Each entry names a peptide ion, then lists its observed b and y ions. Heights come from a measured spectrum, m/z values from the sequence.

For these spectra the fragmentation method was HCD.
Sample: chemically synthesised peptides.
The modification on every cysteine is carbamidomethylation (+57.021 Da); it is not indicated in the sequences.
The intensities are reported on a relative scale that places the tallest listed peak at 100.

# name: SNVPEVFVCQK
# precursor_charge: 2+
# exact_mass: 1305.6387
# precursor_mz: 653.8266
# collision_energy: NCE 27
      M/Z rel. int.       ion
=============================
  147.113         2        y1
  202.082       100        b2
  275.171         1        y2
  301.151        21        b3
  435.202        10        y3
  503.755        67      y8²⁺
  534.270         6        y4
  553.289         9      y9²⁺
  626.314         1        b6
  681.339        13        y5
  780.407        12        y6
  909.450         7        y7
 1006.503        96        y8
 1105.571         3        y9

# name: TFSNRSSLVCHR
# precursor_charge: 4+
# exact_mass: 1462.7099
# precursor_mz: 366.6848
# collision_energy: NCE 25
      M/Z rel. int.       ion
=============================
  156.593         3      y2²⁺
  175.119        17        y1
  236.608        14      y3²⁺
  249.123         6        b2
  286.142        12      y4²⁺
  312.178        20        y2
  342.684         5      y5²⁺
  347.169         1      b6²⁺
  405.872        72     y10³⁺
  454.895        30     y11³⁺
  472.209       100        y3
  507.767         2      y8²⁺
  564.788        15      y9²⁺
  571.277        47        y4
  608.304        49     y10²⁺
  684.361         6        y5
  780.363         2        b7
  893.448         1        b8

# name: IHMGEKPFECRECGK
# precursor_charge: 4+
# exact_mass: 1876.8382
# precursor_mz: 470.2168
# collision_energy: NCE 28
      M/Z rel. int.       ion
=============================
  147.113         4        y1
  204.134         1        y2
  251.150        37        b2
  364.165         3        y3
  382.191         8        b3
  394.839        39      y9³⁺
  397.205         3      b7²⁺
  405.173        15      y6²⁺
  437.538         3     y10³⁺
  439.212         3        b4
  469.695         4      y7²⁺
  499.559        17     y12³⁺
  543.229       100      y8²⁺
  568.255        11        b5
  577.918         2     b14³⁺
  588.925        53     y14³⁺
  591.755        82      y9²⁺
  649.309         2        y5
  655.803         6     y10²⁺
  696.350         4        b6
  720.324         2     y11²⁺
  748.835        17     y12²⁺
  809.339         2        y6
  814.355         4     y13²⁺
  866.374         2     b14²⁺
  938.382         3        y7
 1085.450         2        y8
 1182.503         1        y9

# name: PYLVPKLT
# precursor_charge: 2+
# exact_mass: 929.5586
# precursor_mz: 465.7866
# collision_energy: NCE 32
      M/Z rel. int.       ion
=============================
  120.066         7        y1
  233.150         8        y2
  261.123        57        b2
  349.715         1      b6²⁺
  361.245         7        y3
  374.207        46        b3
  406.257         6      b7²⁺
  458.297       100        y4
  473.276        21        b4
  557.366        17        y5
  570.329         7        b5
  670.450         9        y6
  698.424         2        b6
  833.513        11        y7

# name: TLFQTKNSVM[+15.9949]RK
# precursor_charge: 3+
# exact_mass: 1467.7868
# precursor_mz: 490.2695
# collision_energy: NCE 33
      M/Z rel. int.       ion
=============================
  147.113         3        y1
  215.139        26        b2
  303.214         2        y2
  362.207         1        b3
  375.700         2      y6²⁺
  439.747         5      y7²⁺
  450.249         7        y3
  490.266        28        b4
  549.318         4        y4
  554.301        17      y9²⁺
  627.835       100     y10²⁺
  636.350        11        y5
  684.377         9     y11²⁺
  750.393        23        y6
  878.488         9        y7
  979.535        18        y8

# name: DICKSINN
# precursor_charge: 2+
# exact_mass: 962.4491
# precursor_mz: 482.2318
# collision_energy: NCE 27
      M/Z rel. int.       ion
=============================
  133.061        46        y1
  229.118        30        b2
  247.104        21        y2
  368.176         9      y6²⁺
  389.149         9        b3
  416.205         4      b7²⁺
  424.718         5      y7²⁺
  447.220         4        y4
  517.244         3        b4
  575.315        22        y5
  604.276        10        b5
  717.360        10        b6
  735.345       100        y6
  831.403         9        b7